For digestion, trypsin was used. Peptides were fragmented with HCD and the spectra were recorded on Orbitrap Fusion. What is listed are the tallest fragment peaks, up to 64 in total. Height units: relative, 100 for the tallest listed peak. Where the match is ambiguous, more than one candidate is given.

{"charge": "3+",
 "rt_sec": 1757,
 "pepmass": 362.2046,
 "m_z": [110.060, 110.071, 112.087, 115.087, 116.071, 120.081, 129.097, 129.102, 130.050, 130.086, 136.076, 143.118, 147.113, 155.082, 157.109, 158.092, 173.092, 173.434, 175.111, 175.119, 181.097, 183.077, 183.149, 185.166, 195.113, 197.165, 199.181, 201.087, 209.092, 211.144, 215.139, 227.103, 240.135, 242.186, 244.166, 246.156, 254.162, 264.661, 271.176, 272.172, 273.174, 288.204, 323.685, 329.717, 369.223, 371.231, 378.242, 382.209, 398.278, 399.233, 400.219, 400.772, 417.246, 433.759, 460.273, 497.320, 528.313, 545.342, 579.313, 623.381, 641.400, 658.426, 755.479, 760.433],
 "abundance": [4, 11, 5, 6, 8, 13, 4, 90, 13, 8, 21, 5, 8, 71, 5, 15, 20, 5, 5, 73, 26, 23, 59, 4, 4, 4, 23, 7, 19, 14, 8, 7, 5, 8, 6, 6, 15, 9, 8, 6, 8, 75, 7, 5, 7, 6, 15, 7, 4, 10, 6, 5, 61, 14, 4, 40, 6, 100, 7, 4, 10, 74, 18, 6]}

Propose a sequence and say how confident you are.
EAEPLKELR - 0.99

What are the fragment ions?
y4+ = 545.34, y2+ = 288.20, y5+ = 658.43, y1+ = 175.12, y3+ = 417.25, int PL-CO = 183.15, b2-H2O+ = 183.08, a2+ = 173.09, int EP-H2O = 209.09, y6+ = 755.48, y6++ = 378.24, y1-NH3+ = 158.09, y7-H2O++ = 433.76, int PL = 211.14, y3-H2O+ = 399.23, y5-NH3+ = 641.40, y4-NH3++ = 264.66, y2-NH3+ = 271.18, int LK = 242.19, y4++ = 273.17, b2+ = 201.09, int EP = 227.10, int LKE = 371.23, y4-NH3+ = 528.31, y3-NH3+ = 400.22, y5++ = 329.72, imm R-NH3 = 112.09, y1-H2O+ = 157.11

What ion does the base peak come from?
m/z 545.342 = y4+; the last 4 residues (KELR), charge 1+.

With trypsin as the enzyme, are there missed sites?
Missed cleavages: 1; C-terminal to K6.

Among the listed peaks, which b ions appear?
b2.